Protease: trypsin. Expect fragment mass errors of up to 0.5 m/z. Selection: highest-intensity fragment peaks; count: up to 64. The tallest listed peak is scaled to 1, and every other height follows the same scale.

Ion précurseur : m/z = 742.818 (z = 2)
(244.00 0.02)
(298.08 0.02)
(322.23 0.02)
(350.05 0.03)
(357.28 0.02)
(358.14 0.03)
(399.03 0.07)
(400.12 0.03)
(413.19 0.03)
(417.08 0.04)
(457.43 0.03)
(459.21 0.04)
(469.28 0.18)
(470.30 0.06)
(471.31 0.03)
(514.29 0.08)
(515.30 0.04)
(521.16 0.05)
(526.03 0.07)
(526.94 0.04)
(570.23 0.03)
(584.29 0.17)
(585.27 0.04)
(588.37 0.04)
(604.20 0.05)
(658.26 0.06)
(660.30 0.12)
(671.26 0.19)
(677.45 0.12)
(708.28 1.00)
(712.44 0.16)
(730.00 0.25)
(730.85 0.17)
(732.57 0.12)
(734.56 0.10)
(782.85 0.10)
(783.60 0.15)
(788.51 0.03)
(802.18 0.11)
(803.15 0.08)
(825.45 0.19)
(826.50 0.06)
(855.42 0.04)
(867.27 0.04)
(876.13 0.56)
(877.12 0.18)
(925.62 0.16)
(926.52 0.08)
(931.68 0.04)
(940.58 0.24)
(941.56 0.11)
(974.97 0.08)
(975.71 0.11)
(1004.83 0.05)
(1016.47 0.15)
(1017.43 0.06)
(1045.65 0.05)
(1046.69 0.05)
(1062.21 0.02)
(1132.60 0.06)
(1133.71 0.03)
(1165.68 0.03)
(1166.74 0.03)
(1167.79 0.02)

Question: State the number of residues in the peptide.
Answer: The peptide has 11 residues.

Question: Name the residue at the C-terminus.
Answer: The residue is arginine (R).

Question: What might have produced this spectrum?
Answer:
1. C(+39.99)SWQDLKDFM(+15.99)R, probability 90%

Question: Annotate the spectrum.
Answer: 322.23 is y2, 417.08 is b3, 469.28 is y3, 470.30 is y3 iso1, 584.29 is y4, 585.27 is y4 iso1, 660.30 is b5, 671.26 is y10^2+, 712.44 is y5, 825.45 is y6, 826.50 is y6 iso1, 940.58 is y7, 941.56 is y7 iso1, 1016.47 is b8, 1017.43 is b8 iso1

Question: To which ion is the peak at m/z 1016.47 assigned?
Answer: For m/z 1016.47, the assignment is b8: the first 8 residues (CSWQDLKD), charge 1+.